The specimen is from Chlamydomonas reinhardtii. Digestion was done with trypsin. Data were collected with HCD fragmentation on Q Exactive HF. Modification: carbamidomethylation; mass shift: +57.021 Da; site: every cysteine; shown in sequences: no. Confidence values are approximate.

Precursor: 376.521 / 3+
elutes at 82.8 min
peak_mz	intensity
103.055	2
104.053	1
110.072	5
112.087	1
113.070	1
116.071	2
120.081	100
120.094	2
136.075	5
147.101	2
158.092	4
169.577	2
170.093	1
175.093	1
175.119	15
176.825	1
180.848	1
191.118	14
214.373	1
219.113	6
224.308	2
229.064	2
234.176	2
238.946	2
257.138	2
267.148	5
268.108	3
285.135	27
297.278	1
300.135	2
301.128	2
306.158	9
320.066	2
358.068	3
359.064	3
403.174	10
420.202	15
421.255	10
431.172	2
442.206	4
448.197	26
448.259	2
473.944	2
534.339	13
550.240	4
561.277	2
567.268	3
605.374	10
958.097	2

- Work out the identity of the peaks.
  y1 +R at 175.119, y2 +M at 306.158, y3 +N at 420.202, y4 +F at 567.268, b2 +FH at 285.135, b3 +Y at 448.197, b4 +L at 561.277, y1-NH3 at 158.092, y3-NH3 at 403.174, y4-NH3 at 550.240, a2 at 257.138, int. HY at 301.128, imm. M at 104.053, imm. H at 110.072, imm. R-NH3 at 112.087, imm. F at 120.081, imm. Y at 136.075

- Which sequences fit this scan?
  FHYLFNMR 99%

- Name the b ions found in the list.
  b2, b3 and b4.